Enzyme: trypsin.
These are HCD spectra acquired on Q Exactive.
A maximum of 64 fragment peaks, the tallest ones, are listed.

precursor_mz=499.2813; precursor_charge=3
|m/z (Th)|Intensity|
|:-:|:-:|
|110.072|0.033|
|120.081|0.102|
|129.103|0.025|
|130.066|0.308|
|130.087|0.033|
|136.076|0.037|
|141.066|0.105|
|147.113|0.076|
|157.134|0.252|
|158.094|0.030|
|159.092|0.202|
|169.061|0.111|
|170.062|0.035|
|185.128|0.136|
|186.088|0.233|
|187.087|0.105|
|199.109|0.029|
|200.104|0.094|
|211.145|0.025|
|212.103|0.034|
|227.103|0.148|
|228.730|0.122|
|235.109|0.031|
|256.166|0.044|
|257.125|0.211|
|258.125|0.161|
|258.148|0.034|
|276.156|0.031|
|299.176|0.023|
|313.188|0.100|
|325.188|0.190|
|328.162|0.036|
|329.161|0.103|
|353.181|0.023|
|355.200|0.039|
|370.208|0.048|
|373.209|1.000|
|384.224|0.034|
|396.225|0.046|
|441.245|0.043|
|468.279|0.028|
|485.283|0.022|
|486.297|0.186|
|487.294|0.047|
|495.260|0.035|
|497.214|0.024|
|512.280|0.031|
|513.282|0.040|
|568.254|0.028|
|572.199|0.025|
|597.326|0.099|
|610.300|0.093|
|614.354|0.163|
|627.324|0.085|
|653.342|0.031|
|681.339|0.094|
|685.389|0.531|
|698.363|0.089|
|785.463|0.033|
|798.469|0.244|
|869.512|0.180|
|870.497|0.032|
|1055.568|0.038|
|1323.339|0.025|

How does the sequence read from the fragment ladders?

The precursor, m/z 499.2813 with charge state 3+, has neutral mass 1494.822 Da.

The y series is read from the C-terminus and starts from water plus a proton (19.018):
y1 147.113: +128.095 = K
y2 276.156: +129.043 = maybe E
y3 373.209: +97.053 = P
y4 486.297: +113.088 = L/I
y5 614.354: +128.057 = Q
y6 685.389: +71.035 = A
y7 798.469: +113.080 = L/I
y8 869.512: +71.043 = A
What is left from the last y ion to MH+: 626.32 = an unread stretch

Reading the b ions from the N-terminus, with a proton (1.007) as the start:
b2 186.088: +185.081 = a mass that would fit A + N, or G + Q
b3 257.125: +71.037 = A
b4 370.208: +113.083 = L/I
b5 441.245: +71.037 = A
b6 627.324: +186.079 = W
b7 698.363: +71.039 = A

Partial sequence: <gap 185.081>ALAWALAQLP<gap 129.043>K. L is written for L/I.

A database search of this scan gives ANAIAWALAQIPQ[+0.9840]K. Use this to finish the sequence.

The gap of 185.081 is AN, calculated 185.080.
The gap of 129.043 is Q[+0.9840], calculated 129.043.
Its calculated mass is 1494.819 Da, and the precursor gives 1494.822.

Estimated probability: 0.99
Ion assignments: 147.113 y1 +K | 276.156 y2 +Q[+0.9840] | 373.209 y3 +P | 486.297 y4 +I | 614.354 y5 +Q | 685.389 y6 +A | 798.469 y7 +L | 869.512 y8 +A | 186.088 b2 +AN | 257.125 b3 +A | 370.208 b4 +I | 441.245 b5 +A | 627.324 b6 +W | 698.363 b7 +A | 129.103 y1-H2O | 130.087 y1-NH3 | 130.066 y2-NH3++ | 355.200 y3-H2O | 597.326 y5-NH3 | 169.061 b2-NH3 | 353.181 b4-NH3 | 610.300 b6-NH3 | 681.339 b7-NH3 | 158.094 a2 | 157.134 int AI-CO | 185.128 int AI | 199.109 int PQ[+0.9840]-CO | 200.104 int AQ | 211.145 int IP | 227.103 int PQ[+0.9840] | 256.166 int AIA | 258.125 int AW | 313.188 int LAQ | 329.161 int AWA | 384.224 int ALAQ | 159.092 W immonium